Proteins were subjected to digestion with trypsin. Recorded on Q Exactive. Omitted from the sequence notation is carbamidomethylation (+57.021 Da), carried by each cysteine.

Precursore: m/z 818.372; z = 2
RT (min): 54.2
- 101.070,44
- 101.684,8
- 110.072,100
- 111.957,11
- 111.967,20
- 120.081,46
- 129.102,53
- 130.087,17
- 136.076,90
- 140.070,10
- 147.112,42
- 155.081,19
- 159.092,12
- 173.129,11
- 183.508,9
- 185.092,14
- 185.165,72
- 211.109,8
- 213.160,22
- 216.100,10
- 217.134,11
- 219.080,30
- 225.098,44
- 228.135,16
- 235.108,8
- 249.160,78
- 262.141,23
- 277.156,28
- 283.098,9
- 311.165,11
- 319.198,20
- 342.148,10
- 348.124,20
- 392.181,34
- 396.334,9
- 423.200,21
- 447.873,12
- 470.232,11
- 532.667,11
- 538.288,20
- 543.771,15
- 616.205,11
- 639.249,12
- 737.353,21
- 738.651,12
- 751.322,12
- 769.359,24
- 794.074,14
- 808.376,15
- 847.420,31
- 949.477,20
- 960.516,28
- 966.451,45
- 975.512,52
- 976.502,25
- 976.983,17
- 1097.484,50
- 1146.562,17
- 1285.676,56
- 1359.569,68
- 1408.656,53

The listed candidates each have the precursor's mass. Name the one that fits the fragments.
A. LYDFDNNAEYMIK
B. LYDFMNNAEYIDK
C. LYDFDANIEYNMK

B. Match counts for b and y ions: 5 for A, 8 for B and 5 for C.

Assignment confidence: 0.99
Assignments: imm F = 120.08 | y(1)-H2O = 129.10 | y(1)-NH3 = 130.09 | imm Y = 136.08 | y(1) = 147.11 | a(2) = 249.16 | y(2) = 262.14 | b(2) = 277.16 | b(3) = 392.18 | y(4) = 538.29 | y(8) = 966.45 | y(9) = 1097.48 | y(11) = 1359.57